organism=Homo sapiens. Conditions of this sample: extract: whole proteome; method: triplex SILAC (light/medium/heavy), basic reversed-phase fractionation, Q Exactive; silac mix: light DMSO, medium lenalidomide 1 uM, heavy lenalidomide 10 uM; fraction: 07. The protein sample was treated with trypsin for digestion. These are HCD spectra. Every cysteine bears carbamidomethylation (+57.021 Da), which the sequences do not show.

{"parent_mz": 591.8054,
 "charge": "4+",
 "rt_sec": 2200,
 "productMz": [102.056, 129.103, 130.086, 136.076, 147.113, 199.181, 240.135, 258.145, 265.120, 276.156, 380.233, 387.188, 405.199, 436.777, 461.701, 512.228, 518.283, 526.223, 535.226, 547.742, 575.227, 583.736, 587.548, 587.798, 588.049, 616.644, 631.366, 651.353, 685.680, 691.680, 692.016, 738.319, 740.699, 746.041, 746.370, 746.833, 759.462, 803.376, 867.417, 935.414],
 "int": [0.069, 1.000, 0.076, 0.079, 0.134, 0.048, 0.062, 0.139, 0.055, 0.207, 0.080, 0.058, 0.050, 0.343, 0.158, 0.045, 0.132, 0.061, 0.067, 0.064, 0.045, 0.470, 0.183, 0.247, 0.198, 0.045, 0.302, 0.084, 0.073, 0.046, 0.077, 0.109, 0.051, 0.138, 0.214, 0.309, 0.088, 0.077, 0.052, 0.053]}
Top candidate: KYEQEQEKGQEDLKIIEEK
ID confidence: 0.99
Modifications: none
Error: +2.9 ppm
Explained intensity: 78%
Cleavages seen: 11 of 18
Taxon: Homo sapiens
Peak identities: imm(E) = 102.056 | y1-18 = 129.103 | y1-17 = 130.086 | imm(Y) = 136.076 | y1 = 147.113 | y2-18 = 258.145 | y2 = 276.156 | y6^2+ = 380.233 | y3-18 = 387.188 | y3 = 405.199 | y7^2+ = 436.777 | y4 = 518.283 | p-17^4+ = 587.548 | p-17^4+ iso1 = 587.798 | p-17^4+ iso2 = 588.049 | y5 = 631.366 | y11^2+ = 651.353 | y17^3+ = 691.680 | y17^3+ iso1 = 692.016 | b12-17^2+ = 738.319 | y18^3+ = 746.041 | y18^3+ iso1 = 746.370 | b12^2+ = 746.833 | y6 = 759.462 | b13^2+ = 803.376 | b14^2+ = 867.417 | b7 = 935.414